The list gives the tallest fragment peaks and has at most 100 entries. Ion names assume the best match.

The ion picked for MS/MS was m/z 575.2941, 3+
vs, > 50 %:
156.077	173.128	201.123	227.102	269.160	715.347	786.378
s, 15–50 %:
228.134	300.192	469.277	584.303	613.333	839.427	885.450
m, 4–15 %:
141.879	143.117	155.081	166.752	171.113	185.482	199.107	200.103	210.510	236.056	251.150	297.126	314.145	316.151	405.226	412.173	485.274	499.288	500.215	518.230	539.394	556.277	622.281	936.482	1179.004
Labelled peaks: 156.077 (y1 +H), 269.160 (y2 +I), 469.277 (y4 +SI), 584.303 (y5 +D), 715.347 (y6 +M), 786.378 (y7 +A), 885.450 (y8 +V), 556.277 (y10++ +PE), 201.123 (b2 +SL), 300.192 (b3 +V), 499.288 (b5 +QA), 613.333 (b6 +N), 839.427 (b8 +PE), 251.150 (y2-H2O), 173.128 (a2), 143.117 (VA-CO internal), 171.113 (VA internal), 199.107 (PE-CO internal), 200.103 (QA internal), 227.102 (PE internal), 228.134 (VQ internal), 314.145 (QAN internal), 316.151 (DSI internal)
Potential peptides:
1. SLVQANPEVAMDSIIH: 99%
PTMs: none | Molecular formula: C74H122N20O25S | Mass error: -0.3 ppm | Share of listed intensity explained: 87% | Backbone bonds with an ion: 11 of 15 | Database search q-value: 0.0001 | Protein's organism: Homo sapiens | Residues the ladder does not order: S1-L2, Q4-A5, P7-E8, S13-I14

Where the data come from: Species of origin: Homo sapiens. Sample details: strain: HCT116; material: cells; treatment: doxorubicin and biotin; dose: doxorubicin 1 µM; biotin 50 µM; time: 24 h; medium: McCoy's 5A with dialyzed FBS; extract: streptavidin enrichment of biotinylated proteins. Protein cleavage by trypsin. MS used: Q Exactive. Peaks come from MaxQuant's processed lists, in which most multiply charged fragments are given as 1+.